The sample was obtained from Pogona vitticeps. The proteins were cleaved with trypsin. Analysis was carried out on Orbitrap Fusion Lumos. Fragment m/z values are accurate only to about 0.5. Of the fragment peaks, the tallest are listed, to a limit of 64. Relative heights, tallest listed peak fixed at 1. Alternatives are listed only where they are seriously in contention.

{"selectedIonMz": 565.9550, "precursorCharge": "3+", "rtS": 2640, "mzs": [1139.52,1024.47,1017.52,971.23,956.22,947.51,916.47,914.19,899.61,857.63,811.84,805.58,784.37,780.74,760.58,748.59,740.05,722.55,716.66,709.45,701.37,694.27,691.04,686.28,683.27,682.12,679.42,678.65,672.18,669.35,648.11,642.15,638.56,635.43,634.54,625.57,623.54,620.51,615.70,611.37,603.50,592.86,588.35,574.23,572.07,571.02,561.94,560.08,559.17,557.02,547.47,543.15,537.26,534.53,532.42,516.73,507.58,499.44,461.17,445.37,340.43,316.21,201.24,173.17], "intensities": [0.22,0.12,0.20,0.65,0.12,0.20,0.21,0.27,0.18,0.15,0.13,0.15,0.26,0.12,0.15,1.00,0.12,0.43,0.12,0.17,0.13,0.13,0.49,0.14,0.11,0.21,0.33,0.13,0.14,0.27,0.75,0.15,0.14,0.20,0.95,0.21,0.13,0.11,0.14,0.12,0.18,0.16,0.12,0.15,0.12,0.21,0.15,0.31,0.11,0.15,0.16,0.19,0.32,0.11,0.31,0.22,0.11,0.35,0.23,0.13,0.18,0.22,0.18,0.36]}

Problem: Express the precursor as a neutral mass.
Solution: 1694.843 Da. Working: subtract the proton mass 1.00728 from the m/z, then multiply by 3.

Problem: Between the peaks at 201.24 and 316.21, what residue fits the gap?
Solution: The gap comes to 114.97. The residue that fits is aspartate (D), residue mass 115.03.

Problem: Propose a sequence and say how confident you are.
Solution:
#1 SLDIKDSEEFSKAAR [99%]

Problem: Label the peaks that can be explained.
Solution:
445.37  y4
532.42  y5
679.42  y6
340.43  y6^2
1024.47  y9
1139.52  y10
634.54  y11^2
691.04  y12^2
748.59  y13^2
499.44  y13^3
537.26  y14^3
201.24  b2
316.21  b3
1017.52  b9
173.17  a2
560.08  parent-H2O^3

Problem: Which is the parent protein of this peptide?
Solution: FSD1-like protein isoform X1 (FSD1L, A0A6J0U8K2), residues 104 to 118.

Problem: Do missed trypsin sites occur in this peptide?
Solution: 2 skipped, after K5 and K12.